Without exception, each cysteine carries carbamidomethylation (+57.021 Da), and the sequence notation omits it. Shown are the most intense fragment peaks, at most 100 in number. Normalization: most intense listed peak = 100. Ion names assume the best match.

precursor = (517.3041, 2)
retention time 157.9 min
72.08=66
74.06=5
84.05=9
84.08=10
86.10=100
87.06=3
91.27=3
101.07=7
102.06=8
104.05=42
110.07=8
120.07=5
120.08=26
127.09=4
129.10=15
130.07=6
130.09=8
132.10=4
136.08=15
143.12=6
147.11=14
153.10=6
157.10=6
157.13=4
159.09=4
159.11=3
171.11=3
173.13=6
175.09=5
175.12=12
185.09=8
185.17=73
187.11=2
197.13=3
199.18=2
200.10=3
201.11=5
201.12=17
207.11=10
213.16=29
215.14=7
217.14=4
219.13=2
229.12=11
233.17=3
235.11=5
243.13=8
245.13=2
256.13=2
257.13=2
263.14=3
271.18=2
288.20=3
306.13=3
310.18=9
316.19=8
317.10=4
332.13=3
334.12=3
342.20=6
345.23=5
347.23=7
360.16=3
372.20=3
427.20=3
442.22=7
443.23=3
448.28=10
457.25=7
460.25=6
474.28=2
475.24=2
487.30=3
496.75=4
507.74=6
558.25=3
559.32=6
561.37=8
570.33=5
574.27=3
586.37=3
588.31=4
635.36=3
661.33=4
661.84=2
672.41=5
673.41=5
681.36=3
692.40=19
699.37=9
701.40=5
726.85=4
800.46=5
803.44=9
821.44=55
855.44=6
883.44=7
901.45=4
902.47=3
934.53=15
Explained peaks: y1+ = 147.11; y3+ = 347.23; y4+ = 448.28; y6+ = 692.40; y7+ = 821.44; y8+ = 934.53; b2+ = 213.16; b3+ = 342.20; y1-H2O+ = 129.10; y1-NH3+ = 130.09; y7-H2O+ = 803.44; a2+ = 185.17; internal SL-CO = 173.13; internal LT-H2O = 197.13; internal SL = 201.12; internal LT = 215.14; internal ML-CO = 217.14; internal LE = 243.13; internal ML = 245.13; imm. V = 72.08; imm. T = 74.06; imm. E-H2O = 84.05; imm. K-NH3 = 84.08; imm. L/I = 86.10; imm. E = 102.06; imm. M = 104.05
Sequence: VLEMLTSLK [0.99]
Mods: none | Precursor mass error: +4.6 ppm | Intensity explained: 59% | Backbone bonds with an ion: 6 of 8 | Order not fixed by the main ion series: M4-L5, S7-L8

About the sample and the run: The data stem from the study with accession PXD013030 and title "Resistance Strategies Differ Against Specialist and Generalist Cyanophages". Sample conditions: organism: Synechococcus; treatment: cyanophage infection. The proteins underwent trypsin digestion. Fragment spectra were generated by HCD and measured on Q Exactive.